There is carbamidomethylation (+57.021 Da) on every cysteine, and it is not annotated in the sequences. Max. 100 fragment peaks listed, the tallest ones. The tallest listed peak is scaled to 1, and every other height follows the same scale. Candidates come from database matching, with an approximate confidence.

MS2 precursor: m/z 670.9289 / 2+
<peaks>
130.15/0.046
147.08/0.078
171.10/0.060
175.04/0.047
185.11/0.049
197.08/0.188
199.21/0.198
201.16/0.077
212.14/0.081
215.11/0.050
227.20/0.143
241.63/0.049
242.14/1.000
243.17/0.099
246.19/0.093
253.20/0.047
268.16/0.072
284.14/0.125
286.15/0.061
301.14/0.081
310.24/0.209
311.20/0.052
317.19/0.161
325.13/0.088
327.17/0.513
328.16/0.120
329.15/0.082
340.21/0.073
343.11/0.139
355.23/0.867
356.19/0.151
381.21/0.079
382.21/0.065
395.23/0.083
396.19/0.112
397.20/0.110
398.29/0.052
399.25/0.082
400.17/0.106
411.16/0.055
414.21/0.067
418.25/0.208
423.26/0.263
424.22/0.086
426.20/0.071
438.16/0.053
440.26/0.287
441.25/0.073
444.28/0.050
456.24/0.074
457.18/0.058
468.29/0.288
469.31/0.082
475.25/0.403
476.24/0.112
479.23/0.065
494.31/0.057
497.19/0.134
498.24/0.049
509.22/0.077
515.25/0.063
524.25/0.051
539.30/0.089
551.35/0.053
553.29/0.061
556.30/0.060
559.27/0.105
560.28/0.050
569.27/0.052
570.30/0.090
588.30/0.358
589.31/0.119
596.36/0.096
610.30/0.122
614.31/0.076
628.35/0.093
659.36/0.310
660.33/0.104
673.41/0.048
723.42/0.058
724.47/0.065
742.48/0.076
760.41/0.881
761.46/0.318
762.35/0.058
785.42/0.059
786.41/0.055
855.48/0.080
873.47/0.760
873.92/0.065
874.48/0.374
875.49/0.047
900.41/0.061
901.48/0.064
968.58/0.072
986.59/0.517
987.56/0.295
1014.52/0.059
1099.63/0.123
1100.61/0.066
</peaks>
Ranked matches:
- GALLLITAIGTAVK	99%
Formula: C62H113N15O17 | Mass error: -0.5 ppm | Matched intensity: 59% | Bonds covered: 11 of 13 | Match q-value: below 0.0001 | Protein match: UPF0145 protein Tery_3795 (Tery_3795, Q10Y33) | Stretches of unproven order: G1-L3
Matched peaks: y1-NH3 at 130.15; y1 at 147.08; b3 at 242.14; y2 at 246.19; y3 at 317.19; a4 at 327.17; b4 at 355.23; b4+i at 356.19; y4 at 418.25; a5 at 440.26; b5 at 468.29; b5+i at 469.31; y5 at 475.25; y5+i at 476.24; a6 at 553.29; y6-H2O at 570.30; y6 at 588.30; y6+i at 589.31; y7 at 659.36; y7+i at 660.33; y8-H2O at 742.48; y8 at 760.41; y8+i at 761.46; y9-H2O at 855.48; y9 at 873.47; y10-H2O at 968.58; y10 at 986.59; y10+i at 987.56; y11 at 1099.63; y11+i at 1100.61

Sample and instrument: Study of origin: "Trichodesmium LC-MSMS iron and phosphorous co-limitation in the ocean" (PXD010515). This one is from Trichodesmium erythraeum IMS101. The sample: strain: IMS101. Protease used: trypsin. Acquired on Orbitrap Fusion. Expect fragment mass errors of up to 0.5 m/z.